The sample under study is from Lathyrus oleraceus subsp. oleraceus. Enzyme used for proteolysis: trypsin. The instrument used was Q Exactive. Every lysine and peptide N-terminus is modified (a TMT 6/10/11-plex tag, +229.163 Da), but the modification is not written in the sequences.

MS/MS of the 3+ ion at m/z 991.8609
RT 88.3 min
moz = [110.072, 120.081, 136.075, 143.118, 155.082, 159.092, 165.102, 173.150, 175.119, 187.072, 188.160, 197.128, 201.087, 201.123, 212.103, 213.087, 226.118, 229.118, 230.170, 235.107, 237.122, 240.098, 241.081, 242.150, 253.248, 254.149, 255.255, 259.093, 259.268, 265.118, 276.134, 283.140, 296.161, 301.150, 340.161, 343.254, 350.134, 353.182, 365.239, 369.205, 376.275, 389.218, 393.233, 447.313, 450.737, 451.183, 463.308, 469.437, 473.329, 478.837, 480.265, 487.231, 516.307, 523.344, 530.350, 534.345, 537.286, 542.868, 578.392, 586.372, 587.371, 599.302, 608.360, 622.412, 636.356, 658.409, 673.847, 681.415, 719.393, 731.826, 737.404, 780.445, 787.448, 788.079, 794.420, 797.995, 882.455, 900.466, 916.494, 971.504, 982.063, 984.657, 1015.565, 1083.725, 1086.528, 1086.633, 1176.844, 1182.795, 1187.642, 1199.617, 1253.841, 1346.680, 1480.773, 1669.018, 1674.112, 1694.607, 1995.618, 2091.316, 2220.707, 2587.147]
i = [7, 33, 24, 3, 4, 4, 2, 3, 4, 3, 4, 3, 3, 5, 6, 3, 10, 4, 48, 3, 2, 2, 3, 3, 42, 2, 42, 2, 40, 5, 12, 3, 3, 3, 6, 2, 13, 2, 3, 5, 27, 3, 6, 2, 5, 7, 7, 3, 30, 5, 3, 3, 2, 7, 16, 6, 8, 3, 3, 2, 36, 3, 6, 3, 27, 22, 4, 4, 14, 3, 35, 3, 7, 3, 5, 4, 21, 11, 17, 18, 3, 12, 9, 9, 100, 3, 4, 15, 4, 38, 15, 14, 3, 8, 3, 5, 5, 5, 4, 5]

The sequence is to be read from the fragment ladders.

The precursor has m/z 991.8609 and charge 3+, which gives a neutral mass of 2972.561 Da.

y series, reading in from the C-terminus, initial value water plus a proton (19.018):
y1 376.275: +357.257 = K(+229.16)
y2 473.329: +97.054 = P
y3 530.350: +57.021 = G
y4 587.371: +57.021 = G
y5 658.409: +71.038 = A
y6 787.448: +129.039 = E
y7 916.494: +129.046 = E
y8 1015.565: +99.071 = V
y10 1187.642: +172.077 = a gap that could be A + T
From the final y ion to the full peptide (MH+): 1785.93 = residues left unassigned

Reading the b ions from the N-terminus, with a proton (1.007) as the start:
b1 393.233: +392.226 = Y with the terminal +229.16
b2 480.265: +87.032 = S
b3 537.286: +57.021 = G
b4 636.356: +99.070 = V
b5 737.404: +101.048 = T
b6 900.466: +163.062 = Y
b7 971.504: +71.038 = A
b8 1086.528: +115.024 = D
b9 1199.617: +113.089 = L/I
b10 1346.680: +147.063 = F

The complement of y 1187.642 lies 440.25 from b 1346.680: residues left unassigned

From these steps alone: YSGVTYADLF<440.25><172.077>VEEAGGPK. Read L as L or I.

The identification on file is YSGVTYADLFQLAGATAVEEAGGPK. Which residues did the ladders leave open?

440.25 = QLAGA (calculated 440.238)
172.077 = TA (calculated 172.085)
The whole peptide comes to 2972.554 Da, against 2972.561 measured.

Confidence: 0.99
Annotation:
120.081  F immonium
136.075  Y immonium
155.082  int GP
187.072  int AD
201.087  int EA
201.123  int VT
212.103  int GGP
229.118  int DL
230.170  tag ion
235.107  int YA
237.122  int TY-CO
241.081  int EE-H2O
242.150  int QL
259.093  int EE
265.118  int TY
276.134  int FQ
283.140  int AGGP
301.150  int AGAT
350.134  int YAD
365.239  a1
376.275  y1
389.218  int LFQ
393.233  b1
451.183  int TYAD
473.329  y2
480.265  b2
530.350  y3
537.286  b3
587.371  y4
608.360  a4
636.356  b4
658.409  y5
719.393  b5-H2O
737.404  b5
787.448  y6
882.455  b6-H2O
900.466  b6
916.494  y7
971.504  b7
1015.565  y8
1086.528  b8
1187.642  y10
1199.617  b9
1346.680  b10